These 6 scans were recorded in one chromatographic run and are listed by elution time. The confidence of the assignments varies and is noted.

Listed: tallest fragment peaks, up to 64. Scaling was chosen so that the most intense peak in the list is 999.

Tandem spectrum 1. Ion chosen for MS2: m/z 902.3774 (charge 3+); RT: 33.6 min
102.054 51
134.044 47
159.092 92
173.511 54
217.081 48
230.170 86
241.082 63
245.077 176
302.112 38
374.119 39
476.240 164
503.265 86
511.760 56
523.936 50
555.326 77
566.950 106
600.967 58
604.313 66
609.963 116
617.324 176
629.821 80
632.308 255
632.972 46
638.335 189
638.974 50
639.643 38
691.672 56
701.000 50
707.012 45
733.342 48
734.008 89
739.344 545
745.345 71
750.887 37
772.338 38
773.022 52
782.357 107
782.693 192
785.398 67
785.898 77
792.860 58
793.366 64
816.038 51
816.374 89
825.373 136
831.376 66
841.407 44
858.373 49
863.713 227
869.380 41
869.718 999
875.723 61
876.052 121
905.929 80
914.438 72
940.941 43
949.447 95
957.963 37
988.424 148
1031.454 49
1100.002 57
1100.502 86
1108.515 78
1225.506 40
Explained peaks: y1 +D = 134.044; b3 +[+229.1629]-GSE = 503.265; b4 +E = 632.308; b6(2+) +YR = 476.240; b7(2+) +A = 511.760; b9(2+) +PR = 638.335; b11(2+) +PQ = 750.887; b16(2+) = 1100.002; y2-H2O = 245.077; y3-H2O = 374.119; y16-H3PO4(2+) = 988.424; b9-NH3(2+) = 629.821; b12-H3PO4(2+) = 785.398; b12-H2O(2+) = 825.373; b14-H3PO4(2+) = 914.438; b15-H3PO4(2+) = 957.963; b17-H3PO4(2+) = 1108.515; a4 = 604.313; prec-H3PO4(3+) = 869.718; internal SE = 217.081; internal WD = 302.112; imm E = 102.054; imm W = 159.092; tag ion = 230.170; b12-H3PO4(2+) isotope = 785.898; b16(2+) isotope = 1100.502
Assignment: [+229.1629]-GSEEYRAPRPQS[+79.9663]EESWDEED
Est. probability: 95%
Could also be: nothing close
Mass error: -0.9 ppm
Backbone bonds with an ion: 8 of 19
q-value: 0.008
Residues the ladder does not order: G1-E3, Y5-R6, P8-R9, P10-Q11, S12-W16, D17-E19

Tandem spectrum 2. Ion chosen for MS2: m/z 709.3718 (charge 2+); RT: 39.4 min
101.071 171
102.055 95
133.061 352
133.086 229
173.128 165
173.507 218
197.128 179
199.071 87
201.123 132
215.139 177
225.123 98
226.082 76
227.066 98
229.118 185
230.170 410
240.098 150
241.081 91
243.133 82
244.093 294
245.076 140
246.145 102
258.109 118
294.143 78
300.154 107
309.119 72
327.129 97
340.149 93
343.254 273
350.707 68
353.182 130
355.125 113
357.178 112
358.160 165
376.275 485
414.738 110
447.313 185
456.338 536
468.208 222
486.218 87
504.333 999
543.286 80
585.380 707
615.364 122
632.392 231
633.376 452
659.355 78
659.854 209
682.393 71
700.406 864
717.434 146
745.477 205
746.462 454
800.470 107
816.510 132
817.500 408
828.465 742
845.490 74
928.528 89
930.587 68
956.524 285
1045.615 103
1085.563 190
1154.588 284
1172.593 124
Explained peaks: y1 +N = 133.061; y2 +L = 246.145; b1 +[+229.1629]-I = 343.254; b2 +I = 456.338; b3 +E = 585.380; b4 +D = 700.406; b5 +Q = 828.465; b6 +Q = 956.524; b7 +E = 1085.563; b8 +S = 1172.593; y2-NH3 = 229.118; b4-H2O = 682.393; b8-H2O = 1154.588; a5 = 800.470; a6 = 928.528; internal IED-H2O = 340.149; internal IED = 358.160; internal IEDQ = 486.218; imm Q = 101.071; imm E = 102.055; tag ion = 230.170
Assignment: [+229.1629]-IIEDQQESLN
Est. probability: 99%
Could also be: nothing close
Mass error: -0.6 ppm
Backbone bonds with an ion: 9 of 9
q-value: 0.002
Residues the ladder does not order: none

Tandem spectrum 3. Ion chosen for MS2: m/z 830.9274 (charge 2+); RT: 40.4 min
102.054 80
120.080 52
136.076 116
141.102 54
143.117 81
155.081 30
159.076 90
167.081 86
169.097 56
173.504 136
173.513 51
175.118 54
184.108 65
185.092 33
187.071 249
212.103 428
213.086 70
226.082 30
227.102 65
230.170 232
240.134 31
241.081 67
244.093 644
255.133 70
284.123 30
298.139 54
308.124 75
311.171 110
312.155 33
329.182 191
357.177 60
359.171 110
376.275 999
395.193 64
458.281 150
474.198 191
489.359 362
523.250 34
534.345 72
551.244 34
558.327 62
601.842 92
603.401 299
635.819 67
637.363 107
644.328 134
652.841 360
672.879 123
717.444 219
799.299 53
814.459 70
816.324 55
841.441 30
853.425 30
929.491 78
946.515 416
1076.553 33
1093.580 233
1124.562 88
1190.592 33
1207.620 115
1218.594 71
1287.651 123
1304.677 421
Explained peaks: y1 +K[+229.1629] = 376.275; y2 +I = 489.359; y3 +N = 603.401; y4 +N = 717.444; y6 +DN = 946.515; y7 +F = 1093.580; y8 +N = 1207.620; y9 +P = 1304.677; y9(2+) = 652.841; b2 +GE = 187.071; b3 +G = 244.093; b4 +L = 357.177; y5-NH3 = 814.459; y6-NH3 = 929.491; y7-NH3 = 1076.553; y8-NH3 = 1190.592; y9-NH3 = 1287.651; y9-NH3(2+) = 644.328; b3-H2O = 226.082; b6-NH3 = 551.244; a2 = 159.076; a4 = 329.182; internal PN-CO = 184.108; internal PN = 212.103; internal PNF = 359.171; internal PNFD = 474.198; imm E = 102.054; imm F = 120.080; tag ion = 230.170
Assignment: GEGLPNFDNNNIK[+229.1629]
Est. probability: 99%
Could also be: nothing close
Mass error: -1.0 ppm
Backbone bonds with an ion: 10 of 12
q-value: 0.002
Residues the ladder does not order: G1-E2, D8-N9

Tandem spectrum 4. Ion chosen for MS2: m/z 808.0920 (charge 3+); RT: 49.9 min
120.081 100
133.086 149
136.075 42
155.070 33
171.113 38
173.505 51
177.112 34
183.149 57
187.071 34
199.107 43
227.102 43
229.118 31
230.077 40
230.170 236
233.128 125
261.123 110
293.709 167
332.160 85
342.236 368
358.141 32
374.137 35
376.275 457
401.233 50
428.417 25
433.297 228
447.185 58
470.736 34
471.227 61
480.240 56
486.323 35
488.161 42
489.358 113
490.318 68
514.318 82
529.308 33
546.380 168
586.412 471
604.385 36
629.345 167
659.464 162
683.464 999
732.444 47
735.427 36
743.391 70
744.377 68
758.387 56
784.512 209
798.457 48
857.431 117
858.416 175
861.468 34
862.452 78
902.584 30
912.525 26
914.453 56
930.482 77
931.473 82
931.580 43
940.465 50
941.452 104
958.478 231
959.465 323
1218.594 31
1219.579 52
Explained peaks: y1 +K[+229.1629] = 376.275; y2 +I = 489.358; y3 +P = 586.412; y3(2+) = 293.709; y4 +P = 683.464; y4(2+) = 342.236; y5 +T = 784.512; y6 +F = 931.580; b2 +[+229.1629]-GN = 401.233; b3 +I = 514.318; b4 +D = 629.345; b5 +N = 743.391; b6 +N[+0.9840] = 858.416; b7 +T = 959.465; b9 +PY = 1219.579; b7-H2O = 941.452; a3 = 486.323; a7 = 931.473; internal TP-CO = 171.113; internal TP = 199.107; internal ID = 229.118; internal DN = 230.077; internal PY-CO = 233.128; internal PY = 261.123; internal PYA = 332.160; imm F = 120.081; imm Y = 136.075; tag ion = 230.170
Assignment: [+229.1629]-GNIDNN[+0.9840]TPYANSFTPPIK[+229.1629]
Est. probability: 45%
Could also be: [+229.1629]-GNIDN[+0.9840]NTPYANSFTPPIK[+229.1629] (25%); [+229.1629]-GNIDNNTPYAN[+0.9840]SFTPPIK[+229.1629] (25%)
The doubt is over which residue is modified.

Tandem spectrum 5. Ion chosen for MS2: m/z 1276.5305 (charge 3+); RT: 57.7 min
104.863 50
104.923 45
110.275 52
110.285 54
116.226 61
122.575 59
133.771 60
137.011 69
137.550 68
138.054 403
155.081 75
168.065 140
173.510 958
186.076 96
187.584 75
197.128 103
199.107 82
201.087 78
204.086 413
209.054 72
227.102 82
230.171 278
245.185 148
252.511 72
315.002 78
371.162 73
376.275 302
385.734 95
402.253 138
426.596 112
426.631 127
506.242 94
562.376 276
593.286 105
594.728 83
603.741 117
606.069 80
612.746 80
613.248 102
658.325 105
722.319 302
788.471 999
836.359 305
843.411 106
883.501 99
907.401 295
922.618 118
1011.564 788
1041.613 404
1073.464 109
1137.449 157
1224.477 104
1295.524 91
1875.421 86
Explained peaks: y2 +LI = 245.185; b2 +[+229.1629]-M[+15.9949]E = 506.242; b3 +S = 593.286; b4 +E = 722.319; b6 +GG = 836.359; b7 +A = 907.401; b9 +DD = 1137.449; b10 +S = 1224.477; b11 +A = 1295.524; b4-CH4SO = 658.325; tag ion = 230.171
Assignment: [+229.1629]-M[+15.9949]ESEGGADDSAEEGDLLDDDDNEDRGDDQLELI
Est. probability: 90%
Could also be: nothing close
Mass error: -2.9 ppm
Backbone bonds with an ion: 9 of 32
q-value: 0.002
Residues the ladder does not order: M1-E2, E12-E31

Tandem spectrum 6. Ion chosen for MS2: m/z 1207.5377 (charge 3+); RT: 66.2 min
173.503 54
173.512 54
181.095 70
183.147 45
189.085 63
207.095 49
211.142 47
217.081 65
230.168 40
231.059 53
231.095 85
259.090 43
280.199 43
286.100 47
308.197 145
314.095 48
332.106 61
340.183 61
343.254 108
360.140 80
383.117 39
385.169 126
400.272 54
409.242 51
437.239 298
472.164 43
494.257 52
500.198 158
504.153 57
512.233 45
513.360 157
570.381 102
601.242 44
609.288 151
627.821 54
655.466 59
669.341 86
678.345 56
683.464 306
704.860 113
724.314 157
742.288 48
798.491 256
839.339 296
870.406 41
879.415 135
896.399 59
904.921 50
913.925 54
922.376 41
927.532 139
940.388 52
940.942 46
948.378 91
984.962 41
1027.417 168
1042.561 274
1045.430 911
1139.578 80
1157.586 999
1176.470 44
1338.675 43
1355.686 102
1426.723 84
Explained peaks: y2 +TS = 207.095; y9 = 948.378; y10 +P = 1045.430; y11 +M = 1176.470; b1 +[+229.1629]-L = 343.254; b2 +G = 400.272; b3 +L = 513.360; b4 +G = 570.381; b5 +I = 683.464; b6 +D = 798.491; b7 +E = 927.532; b8 +D = 1042.561; b9 +D = 1157.586; b11 +PT = 1355.686; b12 +A = 1426.723; y2-H2O = 189.085; y10-H2O = 1027.417; b9-H2O = 1139.578; a5 = 655.466; internal PL-CO = 183.147; internal PL = 211.142; internal DT = 217.081; internal DD = 231.059; internal TE = 231.095; internal EE = 259.090; internal PPL = 308.197; internal DDT-H2O = 314.095; internal DDT = 332.106; internal PLE = 340.183; internal TEE = 360.140; internal DPTA = 385.169; internal PPLE = 437.239; internal PPLEG = 494.257; internal PTADD = 500.198; internal PLEGD = 512.233; internal PTADDT = 601.242; internal PPLEGD = 609.288; tag ion = 230.168
Assignment: [+229.1629]-LGLGIDEDDPTADDTSAAVTEEMPPLEGDDDTS
Est. probability: 90%
Could also be: nothing close
Mass error: -0.6 ppm
Backbone bonds with an ion: 15 of 32
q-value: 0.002
Residues the ladder does not order: P10-T11, D13-E22, P25-D31, T32-S33

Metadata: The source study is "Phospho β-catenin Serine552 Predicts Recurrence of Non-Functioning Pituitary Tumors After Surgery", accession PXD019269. Source organism: Homo sapiens. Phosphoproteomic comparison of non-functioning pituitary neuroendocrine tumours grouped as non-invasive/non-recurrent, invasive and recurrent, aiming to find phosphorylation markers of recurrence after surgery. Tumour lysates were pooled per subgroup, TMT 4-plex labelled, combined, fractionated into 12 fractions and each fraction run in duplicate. Sample conditions: material: pituitary tumour tissue; clinical group: non-functioning pituitary tumour; extract: TiO2 phosphopeptide enrichment; tmt channels: non-invasive/non-recurrent (126), invasive (127, 129), recurrent (130); fraction: bRPLC fraction 10. Protease used: trypsin. Instrument: LTQ Orbitrap (fragmentation by HCD).